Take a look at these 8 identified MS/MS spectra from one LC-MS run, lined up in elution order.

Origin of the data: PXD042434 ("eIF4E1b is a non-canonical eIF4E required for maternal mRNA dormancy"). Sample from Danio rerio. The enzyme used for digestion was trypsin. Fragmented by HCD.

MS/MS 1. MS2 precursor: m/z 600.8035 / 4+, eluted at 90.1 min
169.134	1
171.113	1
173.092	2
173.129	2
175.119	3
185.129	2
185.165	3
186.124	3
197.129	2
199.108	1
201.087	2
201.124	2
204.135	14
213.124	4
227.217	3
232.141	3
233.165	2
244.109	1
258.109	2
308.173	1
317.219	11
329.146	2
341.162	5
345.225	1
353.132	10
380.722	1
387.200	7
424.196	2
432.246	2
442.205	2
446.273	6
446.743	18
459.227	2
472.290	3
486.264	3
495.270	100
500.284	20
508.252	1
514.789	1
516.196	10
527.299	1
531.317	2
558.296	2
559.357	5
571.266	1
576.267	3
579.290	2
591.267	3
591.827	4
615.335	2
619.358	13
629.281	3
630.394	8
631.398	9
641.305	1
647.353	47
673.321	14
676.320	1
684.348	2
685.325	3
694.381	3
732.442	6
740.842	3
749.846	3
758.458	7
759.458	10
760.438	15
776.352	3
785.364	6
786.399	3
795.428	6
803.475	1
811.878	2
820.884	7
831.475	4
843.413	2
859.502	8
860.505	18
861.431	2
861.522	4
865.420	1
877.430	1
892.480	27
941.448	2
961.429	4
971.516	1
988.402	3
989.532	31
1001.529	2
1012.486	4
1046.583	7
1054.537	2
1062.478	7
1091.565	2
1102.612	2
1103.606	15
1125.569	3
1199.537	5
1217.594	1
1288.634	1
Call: RTELFIAAEGIHTGQFIYC[+45.9877]GK, strong
Taxon: Danio rerio
Interpreted peaks: b5 647.353; b4 500.284; b6 760.438; y2 204.135; a5 619.358; y4 516.196; y3 353.132; b3 387.200; y15(2+) 820.884; y9 1062.478; a6 732.442; y14(2+) 785.364; y10 1199.537; b7 831.475; y8 961.429; y6 776.352; a4 472.290; y12(2+) 685.325; y10-H2O(2+) 591.267; y2-H2O 186.124; y13(2+) 749.846; y13-H2O(2+) 740.842; y5 629.281; internal-AAEG 329.146; internal-AEG 258.109; internal-HTGQ 424.196; y15-H2O(2+) 811.878; y16(2+) 877.430; a7 803.475; y12-H2O(2+) 676.320; b6(2+) 380.722; internal-GIH 308.173

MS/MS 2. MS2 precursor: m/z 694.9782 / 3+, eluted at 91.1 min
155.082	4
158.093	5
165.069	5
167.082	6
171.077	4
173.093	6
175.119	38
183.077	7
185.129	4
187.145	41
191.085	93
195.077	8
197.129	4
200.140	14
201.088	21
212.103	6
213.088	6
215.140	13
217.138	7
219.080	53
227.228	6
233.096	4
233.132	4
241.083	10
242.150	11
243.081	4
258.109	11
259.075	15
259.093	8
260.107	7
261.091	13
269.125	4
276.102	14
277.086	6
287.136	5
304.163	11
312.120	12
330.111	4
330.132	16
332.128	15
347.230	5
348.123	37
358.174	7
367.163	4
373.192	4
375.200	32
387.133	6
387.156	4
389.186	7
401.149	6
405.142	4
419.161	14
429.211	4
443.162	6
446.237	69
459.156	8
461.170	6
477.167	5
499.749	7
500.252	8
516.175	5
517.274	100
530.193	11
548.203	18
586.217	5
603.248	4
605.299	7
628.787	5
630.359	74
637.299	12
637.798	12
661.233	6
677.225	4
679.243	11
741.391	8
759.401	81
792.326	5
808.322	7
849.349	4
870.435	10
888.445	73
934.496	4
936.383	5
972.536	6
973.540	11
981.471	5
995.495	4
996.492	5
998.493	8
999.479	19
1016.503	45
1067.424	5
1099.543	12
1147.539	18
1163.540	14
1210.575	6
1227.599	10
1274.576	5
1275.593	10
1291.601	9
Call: SMEAEMIQM[+15.9949]QEELAAAER, strong
Intensity explained: 78% | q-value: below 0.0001 | Taxon: Danio rerio
Interpreted peaks: y5 517.274; a2 191.085; y7 759.401; y6 630.359; y8 888.445; y4 446.237; b2 219.080; y9 1016.503; y1 175.119; b3 348.123; y3 375.200; internal-EA 201.088; y9-NH3 999.479; b5 548.203; internal-EAE 330.132; internal-MEA 332.128; b4 419.161; y10 1163.540; internal-QM[+15.9949] 276.102; internal-ME 261.091; internal-EAE-H2O 312.120; y10-CH4SO 1099.543; y11-H2O(2+) isotope 637.798; y11-H2O(2+) 637.299; y2 304.163; b6 679.243; internal-QE 258.109; internal-IQ 242.150; b5-H2O 530.193; y8-H2O 870.435; y11-CH4SO 1227.599; internal-EE-H2O 241.083; y11 1291.601; y9-H2O 998.493; y7-H2O 741.391; y5-NH3 500.252; internal-EE 259.093; y9-H2O(2+) 499.749; internal-IQM[+15.9949] 389.186; y3-NH3 358.174; internal-EA-H2O 183.077; b6-H2O 661.233; internal-EA-CO 173.093; internal-MEAE 461.170; internal-M[+15.9949]QE-H2O 387.133; b4-H2O 401.149; b7 792.326; y11-NH3 1274.576; b9 1067.424; y1-NH3 158.093; y2-NH3 287.136; internal-ME-CO 233.096; internal-M[+15.9949]QE 405.142; b3-H2O 330.111; internal-MIQ 373.192; y4-NH3 429.211; internal-LA 185.129; internal-ME-H2O 243.081

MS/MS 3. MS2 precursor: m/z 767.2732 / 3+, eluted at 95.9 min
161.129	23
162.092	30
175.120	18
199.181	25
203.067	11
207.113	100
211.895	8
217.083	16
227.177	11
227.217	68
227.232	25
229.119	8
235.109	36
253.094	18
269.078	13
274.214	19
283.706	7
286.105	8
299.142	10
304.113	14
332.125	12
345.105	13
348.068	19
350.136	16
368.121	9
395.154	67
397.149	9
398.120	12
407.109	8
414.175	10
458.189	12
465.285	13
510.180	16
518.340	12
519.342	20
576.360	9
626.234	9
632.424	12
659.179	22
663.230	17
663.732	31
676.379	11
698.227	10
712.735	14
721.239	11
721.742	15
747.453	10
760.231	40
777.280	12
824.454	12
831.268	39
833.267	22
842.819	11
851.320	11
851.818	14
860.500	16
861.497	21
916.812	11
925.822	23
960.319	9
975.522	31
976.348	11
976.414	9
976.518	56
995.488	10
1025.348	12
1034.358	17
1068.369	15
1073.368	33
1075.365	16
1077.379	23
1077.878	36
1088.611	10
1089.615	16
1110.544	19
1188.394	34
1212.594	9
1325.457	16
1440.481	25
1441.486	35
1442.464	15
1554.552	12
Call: FSDTC[+45.9877]FLDHDNQATC[+45.9877]DAC[+45.9877]R, strong
Taxon: Danio rerio
Interpreted peaks: a2 207.113; y3 395.154; y6 760.231; y7 831.268; b2 235.109; y12 isotope 1441.486; y10 1188.394; y9 1073.368; y12 1440.481; y5 659.179; y1 175.120; y11(2+) 663.230; y11 1325.457; y4 510.180; b3 350.136; y18-NH3(2+) 1068.369; internal-SDT 304.113; b3-H2O 332.125; internal-TC[+45.9877]F 398.120; y13(2+) 777.280; y15-NH3(2+) 916.812; internal-DHD 368.121; internal-SDT-H2O 286.105

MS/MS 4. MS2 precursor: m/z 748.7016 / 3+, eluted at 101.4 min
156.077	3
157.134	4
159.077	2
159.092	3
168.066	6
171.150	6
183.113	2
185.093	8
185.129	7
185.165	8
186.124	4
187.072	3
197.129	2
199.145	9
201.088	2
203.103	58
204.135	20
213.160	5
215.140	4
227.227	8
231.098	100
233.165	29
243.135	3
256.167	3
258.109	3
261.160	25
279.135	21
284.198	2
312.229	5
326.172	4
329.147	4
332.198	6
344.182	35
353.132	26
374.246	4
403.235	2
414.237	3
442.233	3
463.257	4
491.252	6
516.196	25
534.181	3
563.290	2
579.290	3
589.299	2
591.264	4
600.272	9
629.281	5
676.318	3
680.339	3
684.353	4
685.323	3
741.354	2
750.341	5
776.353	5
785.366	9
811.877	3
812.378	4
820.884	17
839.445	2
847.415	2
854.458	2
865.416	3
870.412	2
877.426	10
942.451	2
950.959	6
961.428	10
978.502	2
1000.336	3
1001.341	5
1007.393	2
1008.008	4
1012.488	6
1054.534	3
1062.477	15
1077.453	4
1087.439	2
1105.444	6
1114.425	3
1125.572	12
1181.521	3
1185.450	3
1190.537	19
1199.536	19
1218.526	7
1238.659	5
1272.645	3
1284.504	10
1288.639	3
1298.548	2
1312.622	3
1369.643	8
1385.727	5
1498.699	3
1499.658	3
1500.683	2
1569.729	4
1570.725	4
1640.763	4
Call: TELFIAAEGIHTGQFIYC[+45.9877]GK, strong
Taxon: Danio rerio
Interpreted peaks: b2 231.098; a2 203.103; b3 344.182; internal-LF-CO 233.165; y3 353.132; y4 516.196; internal-LF 261.160; y2 204.135; y10 1199.536; y15(2+) 820.884; y9 1062.477; y8 961.428; y16(2+) 877.426; y10(2+) 600.272; y14(2+) 785.366; y12 1369.643; internal-IA 185.129; b4 491.252; y17(2+) 950.959; internal-FIA 332.198; y6 776.353; y5 629.281; b3-H2O 326.172; internal-IA-CO 157.134; y14 isotope 1570.725; y15 1640.763; y10-H2O(2+) 591.264; y15-NH3(2+) 812.378; internal-AAEG 329.147; a4 463.257; internal-LFI 374.246; internal-EL-CO 215.140; y14 1569.729; y2-H2O 186.124; y12(2+) 685.323; y12-H2O(2+) 676.318; internal-EL 243.135; internal-AEG 258.109; y10-H2O 1181.521; internal-EG 187.072; y15-H2O(2+) 811.877; y11 1312.622; internal-IAA 256.167; y13 1498.699; internal-AE 201.088; internal-TG 159.077; internal-FIAA 403.235; y17-NH3(2+) 942.451

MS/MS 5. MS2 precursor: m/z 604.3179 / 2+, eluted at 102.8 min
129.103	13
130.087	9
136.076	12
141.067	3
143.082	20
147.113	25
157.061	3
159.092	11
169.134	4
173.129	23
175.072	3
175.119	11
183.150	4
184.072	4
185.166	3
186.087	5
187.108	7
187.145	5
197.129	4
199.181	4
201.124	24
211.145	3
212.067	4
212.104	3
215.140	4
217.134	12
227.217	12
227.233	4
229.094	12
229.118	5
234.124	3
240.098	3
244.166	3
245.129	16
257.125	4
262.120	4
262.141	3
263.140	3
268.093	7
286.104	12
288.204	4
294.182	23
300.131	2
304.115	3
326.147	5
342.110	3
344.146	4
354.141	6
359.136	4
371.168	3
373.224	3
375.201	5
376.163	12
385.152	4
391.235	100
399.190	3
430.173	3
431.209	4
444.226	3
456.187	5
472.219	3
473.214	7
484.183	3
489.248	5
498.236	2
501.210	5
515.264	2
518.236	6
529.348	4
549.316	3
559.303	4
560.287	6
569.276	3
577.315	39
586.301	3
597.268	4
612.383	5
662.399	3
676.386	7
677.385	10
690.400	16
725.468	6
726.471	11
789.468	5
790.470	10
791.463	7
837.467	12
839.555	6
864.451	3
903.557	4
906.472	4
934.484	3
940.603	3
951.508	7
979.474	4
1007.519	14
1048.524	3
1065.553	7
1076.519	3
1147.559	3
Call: AANNFLWPFK, very strong
Intensity explained: 53% | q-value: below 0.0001 | Taxon: Danio rerio
Interpreted peaks: y3 391.235; y4 577.315; y1 147.113; y2 294.182; b2 143.082; internal-PF 245.129; y5 690.400; y1-H2O 129.103; internal-NN 229.094; y6 837.467; internal-PF-CO 217.134; internal-NNF 376.163; W immonium 159.092; y1-NH3 130.087; y7 951.508; y8 1065.553; b4-NH3 354.141; y4-NH3 560.287; b5 518.236; internal-NFL 375.201; internal-AN 186.087; b5-NH3 501.210; internal-NNFL 489.248; internal-WPF 431.209; b3 257.125; internal-NF 262.120; y4-H2O 559.303; y3-H2O 373.224; y8-NH3 1048.524; b4 371.168; internal-NF-CO 234.124; y7-NH3 934.484; b3-NH3 240.098; internal-ANN 300.131

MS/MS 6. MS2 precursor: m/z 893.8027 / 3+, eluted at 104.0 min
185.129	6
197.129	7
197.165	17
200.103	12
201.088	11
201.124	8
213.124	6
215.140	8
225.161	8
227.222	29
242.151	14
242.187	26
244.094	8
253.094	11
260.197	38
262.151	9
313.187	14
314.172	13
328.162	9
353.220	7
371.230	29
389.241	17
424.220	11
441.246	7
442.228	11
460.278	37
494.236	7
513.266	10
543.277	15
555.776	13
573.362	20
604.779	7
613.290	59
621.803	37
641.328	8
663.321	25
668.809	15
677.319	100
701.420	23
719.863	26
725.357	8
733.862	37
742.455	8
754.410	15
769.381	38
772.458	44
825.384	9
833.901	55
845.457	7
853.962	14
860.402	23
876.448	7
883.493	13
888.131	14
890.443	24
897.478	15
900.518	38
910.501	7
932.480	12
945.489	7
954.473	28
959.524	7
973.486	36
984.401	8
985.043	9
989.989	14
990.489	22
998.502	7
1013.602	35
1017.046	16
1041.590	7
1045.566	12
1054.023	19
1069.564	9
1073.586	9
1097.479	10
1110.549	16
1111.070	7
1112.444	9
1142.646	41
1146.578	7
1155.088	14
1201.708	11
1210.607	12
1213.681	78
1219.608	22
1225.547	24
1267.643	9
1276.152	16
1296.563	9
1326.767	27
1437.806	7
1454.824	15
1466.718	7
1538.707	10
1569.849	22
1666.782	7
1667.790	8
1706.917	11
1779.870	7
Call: KLEGDSTELHDQIAELQAQIAELK, very strong
Intensity explained: 75% | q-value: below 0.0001 | Taxon: Danio rerio
Interpreted peaks: b12(2+) 677.319; y11 1213.681; b11(2+) 613.290; b15(2+) 833.901; y7 772.458; y10 1142.646; b14(2+) 769.381; y8 900.518; y2 260.197; y4 460.278; b13(2+) 733.862; b9 973.486; y9 1013.602; b3 371.230; b17(2+) 954.473; y12 1326.767; b2 242.187; b16(2+) 890.443; b8 860.402; y6 701.420; y22(2+) 1219.608; b18(2+) isotope 990.489; y14 1569.849; y5 573.362; b19(2+) 1054.023; y3 389.241; y23(2+) 1276.152; b10 1110.549; y13 1454.824; b5 543.277; b12-NH3(2+) 668.809; b18(2+) 989.989; precursor-NH3(3+) 888.131; y15(2+) 853.962; y21(2+) 1155.088; internal-QIA 313.187; internal-QI 242.151; b10(2+) 555.776; y8-NH3 883.493; internal-IAE 314.172; internal-QA 200.103; b22(2+) 1210.607; y15 1706.917; internal-AE 201.088; internal-QIAE 442.228; internal-HD 253.094; y23-NH3(2+) 1267.643; b15-NH3(2+) 825.384; internal-QAQ 328.162; b2-NH3 225.161; internal-DQ 244.094; b15 isotope 1667.790; y21-NH3(2+) 1146.578; internal-LHDQ 494.236; internal-LQAQ 441.246; b3-H2O 353.220; b11-NH3(2+) 604.779; y13-NH3 1437.806; b13 1466.718; a9 945.489; b15 1666.782; y16(2+) 910.501; b16 1779.870; internal-IA 185.129

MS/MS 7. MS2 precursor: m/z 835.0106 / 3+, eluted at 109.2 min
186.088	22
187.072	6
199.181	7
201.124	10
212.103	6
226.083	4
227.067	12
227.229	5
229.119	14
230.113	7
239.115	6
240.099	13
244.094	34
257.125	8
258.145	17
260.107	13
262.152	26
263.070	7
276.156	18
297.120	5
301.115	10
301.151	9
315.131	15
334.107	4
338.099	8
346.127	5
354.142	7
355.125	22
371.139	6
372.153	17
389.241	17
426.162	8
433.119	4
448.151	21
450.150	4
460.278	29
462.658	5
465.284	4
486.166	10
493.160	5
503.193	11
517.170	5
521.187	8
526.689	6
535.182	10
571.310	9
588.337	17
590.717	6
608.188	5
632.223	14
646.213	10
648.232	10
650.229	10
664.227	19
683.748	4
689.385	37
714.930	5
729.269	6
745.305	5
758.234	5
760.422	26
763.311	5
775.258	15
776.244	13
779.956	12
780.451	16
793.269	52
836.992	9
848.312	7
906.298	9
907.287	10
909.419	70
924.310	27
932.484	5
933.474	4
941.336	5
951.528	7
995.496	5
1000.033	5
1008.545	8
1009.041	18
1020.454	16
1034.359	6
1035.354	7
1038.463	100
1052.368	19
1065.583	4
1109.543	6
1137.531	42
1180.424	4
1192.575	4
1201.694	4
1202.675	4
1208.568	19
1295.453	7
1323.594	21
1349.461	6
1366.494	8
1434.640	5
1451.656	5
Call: NADM[+15.9949]SEEMQQDAVEC[+45.9877]ATQALEK, strong
Taxon: Danio rerio
Interpreted peaks: y9 1038.463; y8 909.419; b7 793.269; y10 1137.531; y6 689.385; internal-QD 244.094; y4 460.278; b8 924.310; y7 760.422; b2 186.088; y12 1323.594; b4 448.151; b9 1052.368; b6 664.227; y11 1208.568; y2 276.156; y5 588.337; y2-H2O 258.145; y3 389.241; internal-QQD 372.153; y9-H2O 1020.454; internal-QDA 315.131; b7-H2O 775.258; internal-VE 229.119; internal-MQ 260.107; b7-NH3 776.244; internal-MQQD 503.193; b8-NH3 907.287; b3 301.115; internal-VE-CO 201.124; b6-H2O 646.213; b5 535.182; internal-ATQ 301.151; b8-H2O 906.298; y5-NH3 571.310; internal-QQ 257.125; b12 1366.494; internal-TQ 230.113; internal-DM[+15.9949] 263.070; b9-H2O isotope 1035.354; b11 1295.453; b7-CH4SO 729.269; b12-NH3 1349.461; b9-H2O 1034.359; internal-TQ-H2O 212.103; internal-AD 187.072; b5-H2O 517.170; internal-SEE 346.127; y13 1451.656; internal-M[+15.9949]SEE 493.160; y13-NH3 1434.640; internal-C[+45.9877]ATQ 450.150; internal-ADM[+15.9949] 334.107; b10 1180.424

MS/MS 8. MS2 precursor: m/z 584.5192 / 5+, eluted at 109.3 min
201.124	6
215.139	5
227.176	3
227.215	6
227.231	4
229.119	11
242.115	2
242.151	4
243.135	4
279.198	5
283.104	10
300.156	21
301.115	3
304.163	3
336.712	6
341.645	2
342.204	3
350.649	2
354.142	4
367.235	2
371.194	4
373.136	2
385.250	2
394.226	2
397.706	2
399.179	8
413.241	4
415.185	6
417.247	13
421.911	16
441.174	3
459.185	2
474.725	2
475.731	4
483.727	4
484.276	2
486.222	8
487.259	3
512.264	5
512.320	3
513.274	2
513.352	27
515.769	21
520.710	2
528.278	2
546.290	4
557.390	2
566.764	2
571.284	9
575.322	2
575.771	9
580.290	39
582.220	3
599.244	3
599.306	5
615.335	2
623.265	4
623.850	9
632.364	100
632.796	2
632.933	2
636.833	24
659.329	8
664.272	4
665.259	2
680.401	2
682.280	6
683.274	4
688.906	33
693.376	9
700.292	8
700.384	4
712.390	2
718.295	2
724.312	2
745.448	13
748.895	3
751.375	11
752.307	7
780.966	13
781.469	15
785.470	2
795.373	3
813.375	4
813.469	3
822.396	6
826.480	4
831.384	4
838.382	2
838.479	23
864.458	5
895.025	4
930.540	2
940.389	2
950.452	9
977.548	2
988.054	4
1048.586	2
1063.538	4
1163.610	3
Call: EGNASGTTLLDALDAILPPSRPTDKPLR, very strong
Intensity explained: 52% | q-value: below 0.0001 | Taxon: Danio rerio
Interpreted peaks: y11(2+) 632.364; y12(2+) 688.906; y4 513.352; y15(2+) 838.479; internal-LDA 300.156; y11(3+) 421.911; y14(2+) isotope 781.469; y14(2+) 780.966; y13(2+) 745.448; internal-LD 229.119; b3-H2O 283.104; y11-NH3(2+) 623.850; b8-H2O 700.292; internal-DALD 415.185; internal-LD-CO 201.124; internal-TL 215.139; b9-H2O 813.375; internal-LLDA 413.241; b9 831.384; internal-ALDA 371.194; y7 826.480; b4-H2O 354.142; y16(2+) 895.025; y18(2+) 988.054; b3 301.115; internal-LL 227.176; b5-H2O 441.174; internal-LLD 342.204; b7-H2O 599.244; y17(2+) 930.540; y10-NH3(2+) 575.322; b8 718.295; b5 459.185